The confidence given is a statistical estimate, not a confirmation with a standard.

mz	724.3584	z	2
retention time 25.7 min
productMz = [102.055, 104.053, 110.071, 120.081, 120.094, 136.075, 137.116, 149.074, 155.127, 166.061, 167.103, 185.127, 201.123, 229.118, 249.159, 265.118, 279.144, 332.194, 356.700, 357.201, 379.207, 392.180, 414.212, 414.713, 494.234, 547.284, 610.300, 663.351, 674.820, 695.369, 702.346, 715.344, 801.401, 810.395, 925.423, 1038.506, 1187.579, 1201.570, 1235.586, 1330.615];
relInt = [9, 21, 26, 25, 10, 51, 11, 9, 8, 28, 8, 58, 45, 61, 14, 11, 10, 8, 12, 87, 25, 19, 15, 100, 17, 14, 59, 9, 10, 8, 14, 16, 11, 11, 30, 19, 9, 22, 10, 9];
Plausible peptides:
#1 VEYLDDR[+10.0083]NTFR[+10.0083], probability 99%
Mods: a heavy SILAC label on R7 and a heavy SILAC label on R11
Molecular formula: C50[13C]12H94N10[15N]8O21
Theoretical neutral mass: 1446.7006 Da
Precursor mass error: +1.1 ppm
Bonds covered: 8 of 10
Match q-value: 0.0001
Taxon: Homo sapiens
Observed mass: 1446.702 Da
Residues the ladder does not order: L4-D5, N8-T9
Identified fragments: 102.055 immonium E, 120.081 immonium F, 136.075 immonium Y, 185.127 y1+, 201.123 a2+, 229.118 b2+, 332.194 y2+, 357.201 y5++, 392.180 b3+, 414.713 y6++, 547.284 y4+, 610.300 y9++, 674.820 y10++, 715.344 precursor-H2O++, 1330.615 y10-H2O+

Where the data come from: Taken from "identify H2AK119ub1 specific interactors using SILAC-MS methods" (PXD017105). In terms of species, the sample is from Homo sapiens. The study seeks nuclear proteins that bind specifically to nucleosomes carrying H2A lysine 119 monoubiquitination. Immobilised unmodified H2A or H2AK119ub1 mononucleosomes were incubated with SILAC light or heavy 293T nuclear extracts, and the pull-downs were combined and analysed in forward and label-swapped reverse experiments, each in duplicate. Sample conditions: strain: HEK293T; material: nuclear extract pull-down; extract: mononucleosome pull-down, in-gel digest; bait: H2AK119ub1 mononucleosome and unmodified H2A mononucleosome mixed. The digest was prepared with trypsin. MS instrument: Q Exactive | fragmentation: HCD.